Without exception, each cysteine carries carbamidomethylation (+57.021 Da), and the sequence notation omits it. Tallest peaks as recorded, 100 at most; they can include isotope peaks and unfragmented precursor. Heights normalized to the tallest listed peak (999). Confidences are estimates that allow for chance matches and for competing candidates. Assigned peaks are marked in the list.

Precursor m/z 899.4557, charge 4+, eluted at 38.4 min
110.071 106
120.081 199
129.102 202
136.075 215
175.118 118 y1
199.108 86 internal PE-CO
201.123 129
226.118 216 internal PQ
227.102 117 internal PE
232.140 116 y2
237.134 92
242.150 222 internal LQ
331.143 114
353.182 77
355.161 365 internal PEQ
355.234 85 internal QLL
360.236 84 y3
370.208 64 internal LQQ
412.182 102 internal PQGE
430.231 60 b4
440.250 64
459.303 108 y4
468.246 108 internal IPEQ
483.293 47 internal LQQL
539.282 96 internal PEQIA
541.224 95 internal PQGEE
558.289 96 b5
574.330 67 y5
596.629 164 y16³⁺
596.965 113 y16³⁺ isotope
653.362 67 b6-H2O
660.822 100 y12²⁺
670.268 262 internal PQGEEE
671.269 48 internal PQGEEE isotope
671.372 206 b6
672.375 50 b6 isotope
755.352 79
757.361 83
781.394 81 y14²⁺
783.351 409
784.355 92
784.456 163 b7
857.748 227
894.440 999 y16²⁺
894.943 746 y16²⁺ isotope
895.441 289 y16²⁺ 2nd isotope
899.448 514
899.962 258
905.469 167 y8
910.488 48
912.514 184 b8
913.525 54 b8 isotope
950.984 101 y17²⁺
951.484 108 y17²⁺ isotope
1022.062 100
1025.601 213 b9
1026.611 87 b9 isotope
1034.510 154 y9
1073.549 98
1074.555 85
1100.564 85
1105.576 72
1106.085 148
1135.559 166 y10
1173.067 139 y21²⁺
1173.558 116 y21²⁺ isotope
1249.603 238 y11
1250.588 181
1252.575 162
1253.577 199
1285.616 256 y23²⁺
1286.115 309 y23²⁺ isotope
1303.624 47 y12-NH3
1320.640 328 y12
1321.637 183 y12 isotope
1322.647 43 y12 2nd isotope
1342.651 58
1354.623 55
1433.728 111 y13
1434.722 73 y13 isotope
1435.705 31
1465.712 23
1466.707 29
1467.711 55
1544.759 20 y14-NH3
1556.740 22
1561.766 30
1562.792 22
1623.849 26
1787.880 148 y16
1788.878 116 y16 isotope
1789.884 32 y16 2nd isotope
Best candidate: STLQQLLQLPQGEEEIPEQIANTETTEDVKGR 98%
Formula: C152H252N42O58 | Calculated mass: 3593.8061 Da | Cleavages seen: 21 of 31 | Observed mass: 3593.794 Da | Order taken from the database: S1-Q4, P10-Q11, G12-E15, P17-E18, T25-E27

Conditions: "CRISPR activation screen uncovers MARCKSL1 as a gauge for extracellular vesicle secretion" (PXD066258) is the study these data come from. Sample: Homo sapiens. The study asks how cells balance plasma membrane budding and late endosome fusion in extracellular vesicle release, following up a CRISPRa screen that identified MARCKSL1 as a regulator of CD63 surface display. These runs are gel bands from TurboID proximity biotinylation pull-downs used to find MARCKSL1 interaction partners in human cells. Proteolysis was carried out with trypsin. MS/MS fragmentation: HCD.